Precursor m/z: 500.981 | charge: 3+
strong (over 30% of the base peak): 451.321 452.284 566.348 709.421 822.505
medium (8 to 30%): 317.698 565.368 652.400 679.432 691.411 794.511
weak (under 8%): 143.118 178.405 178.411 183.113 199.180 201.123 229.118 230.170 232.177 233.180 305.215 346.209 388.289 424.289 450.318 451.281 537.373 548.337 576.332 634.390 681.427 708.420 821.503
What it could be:
* (tmtpro)-FISGLLDK(tmtpro) | 99%
Modified residues: a TMTpro tag on the N-terminus and a TMTpro tag on K8
Backbone bonds with an ion: 7 of 7
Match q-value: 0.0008
Stretches of unproven order: none
Peak labels: y1 (451.321), y2 (566.348), y3 (679.432), b1 (452.284), b2 (565.368), b3 (652.400), b4 (709.421), b5 (822.505), y2-H2O (548.337), b3-H2O (634.390), b4-H2O (691.411), a1 (424.289), a2 (537.373), a4 (681.427), a5 (794.511), internal-IS-H2O (183.113), internal-IS (201.123), internal-LD (229.118), whole tag (305.215)

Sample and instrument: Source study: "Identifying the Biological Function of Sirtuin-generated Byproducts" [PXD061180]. Biological source: Homo sapiens. Recorded for this sample: strain: HCT116; material: cell lysate; extract: soluble fraction after 48-58 °C heat gradient; multiplexed treatments: water control, O-acetyl-ADP-ribose, ADP-ribose, nicotinamide, NAD, AMP (1 mM each). Proteins were subjected to digestion with trypsin. Acquired on Orbitrap Fusion Lumos with HCD.